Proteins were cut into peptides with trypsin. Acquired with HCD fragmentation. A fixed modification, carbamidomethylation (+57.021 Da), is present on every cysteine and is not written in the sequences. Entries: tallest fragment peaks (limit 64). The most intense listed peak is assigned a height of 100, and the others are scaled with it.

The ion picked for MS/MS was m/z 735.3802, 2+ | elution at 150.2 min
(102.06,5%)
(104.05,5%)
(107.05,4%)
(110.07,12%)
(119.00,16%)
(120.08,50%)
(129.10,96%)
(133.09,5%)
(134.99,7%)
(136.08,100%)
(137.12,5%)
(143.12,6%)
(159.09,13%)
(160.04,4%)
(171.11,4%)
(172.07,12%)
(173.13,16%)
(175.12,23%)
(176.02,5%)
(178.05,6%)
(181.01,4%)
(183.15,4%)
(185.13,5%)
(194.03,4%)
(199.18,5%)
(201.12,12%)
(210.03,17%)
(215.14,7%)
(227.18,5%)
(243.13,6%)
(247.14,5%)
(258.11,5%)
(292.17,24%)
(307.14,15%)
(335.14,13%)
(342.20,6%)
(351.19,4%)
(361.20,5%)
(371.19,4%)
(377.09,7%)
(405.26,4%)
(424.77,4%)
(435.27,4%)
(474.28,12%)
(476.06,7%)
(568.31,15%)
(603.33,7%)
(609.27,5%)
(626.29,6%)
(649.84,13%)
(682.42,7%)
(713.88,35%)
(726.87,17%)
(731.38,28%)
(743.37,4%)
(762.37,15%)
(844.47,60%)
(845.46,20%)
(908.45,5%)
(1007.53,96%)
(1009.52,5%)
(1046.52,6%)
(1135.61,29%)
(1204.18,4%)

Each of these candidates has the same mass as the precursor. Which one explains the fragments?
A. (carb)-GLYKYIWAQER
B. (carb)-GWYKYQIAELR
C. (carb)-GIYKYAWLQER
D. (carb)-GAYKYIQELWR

D, i.e. (carb)-GAYKYIQELWR. Ion matches (b and y): 1 for A, 1 for B, 2 for C and 13 for D.

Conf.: almost certain, 99%
Interpreted peaks: 175.12 is y_1+; 361.20 is y_2+; 474.28 is y_3+; 603.33 is y_4+; 731.38 is y_5+; 844.47 is y_6+; 1007.53 is y_7+; 1135.61 is y_8+; 568.31 is y_8++; 649.84 is y_9++; 172.07 is b_2+; 335.14 is b_3+; 626.29 is b_5+; 609.27 is b_5-NH3+; 307.14 is a_3+; 726.87 is p-NH3++; 215.14 is int EL-CO; 243.13 is int EL; 258.11 is int QE; 292.17 is int YK; 371.19 is int IQE; 102.06 is imm E; 136.08 is imm Y; 159.09 is imm W